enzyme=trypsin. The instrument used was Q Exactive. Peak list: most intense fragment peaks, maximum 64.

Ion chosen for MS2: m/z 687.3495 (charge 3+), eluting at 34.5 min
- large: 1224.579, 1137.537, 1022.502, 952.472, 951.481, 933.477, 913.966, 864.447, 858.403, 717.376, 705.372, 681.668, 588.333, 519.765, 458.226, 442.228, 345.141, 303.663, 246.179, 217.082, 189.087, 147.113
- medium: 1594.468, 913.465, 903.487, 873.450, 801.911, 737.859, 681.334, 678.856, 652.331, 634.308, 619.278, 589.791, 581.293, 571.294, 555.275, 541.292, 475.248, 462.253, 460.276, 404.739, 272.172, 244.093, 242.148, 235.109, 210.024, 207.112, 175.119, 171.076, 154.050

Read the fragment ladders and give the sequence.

The precursor at m/z 687.3495 with charge 3+ has a neutral mass of 2059.027 Da.

y series read C-terminus first; origin at water plus a proton (19.018):
y1 147.113: +128.095 = K
y2 246.179: +99.066 = V
y4 460.276: +214.097 = a gap (could be D + V, in either order)
y5 588.333: +128.057 = Q
y6 717.376: +129.043 = E
y7 864.447: +147.071 = F
y8 951.481: +87.034 = S
y9 1022.502: +71.021 = A
y10 1137.537: +115.035 = D
y11 1224.579: +87.042 = S
Last y -> MH+ (whole peptide): 835.45 = an unresolved gap

b-ion ladder, read starting at the N-terminus, from a single proton (1.007):
b2 217.082: +216.075 = a gap (could be D + T, or E + S, in either order)
b3 345.141: +128.059 = Q
b4 458.226: +113.085 = L/I

Across the two ladders, b 458.226 to the complement of y 1224.579: 378.24 = an unresolved gap

Result: [gap 216.075]QL[gap 378.24]SDASFEQ[gap 214.097]VK, incomplete where a mass is shown. Any L could be I.

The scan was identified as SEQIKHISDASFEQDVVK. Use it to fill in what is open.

The gap of 216.075 is SE, calculated 216.075.
The gap of 378.24 is KHI, calculated 378.238.
The gap of 214.097 is DV, calculated 214.095.
Calculated mass 2059.022 Da; observed 2059.027 Da.

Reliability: secure, 99%
Fragment matches: a2 189.087, y8 951.481, y6 717.376, b6-H2O 705.372, y7 864.447, y11 1224.579, b2 217.082, y1 147.113, y2 246.179, b9++ 519.765, b15++ 858.403, y5 588.333, int QDVV 442.228, b3 345.141, y10 1137.537, y9 1022.502, b4 458.226, y16-NH3++ 913.966, y8-H2O 933.477, prec-NH3+++ 681.668, prec-H2O+++ 681.334, b8++ 462.253, y16-H2O++ 913.465, y13++ 737.859, y4 460.276, y14++ 801.911, int QD 244.093, int SF 235.109, int SF-CO 207.112, b11-H2O++ 589.791, b10++ 555.275, int QI 242.148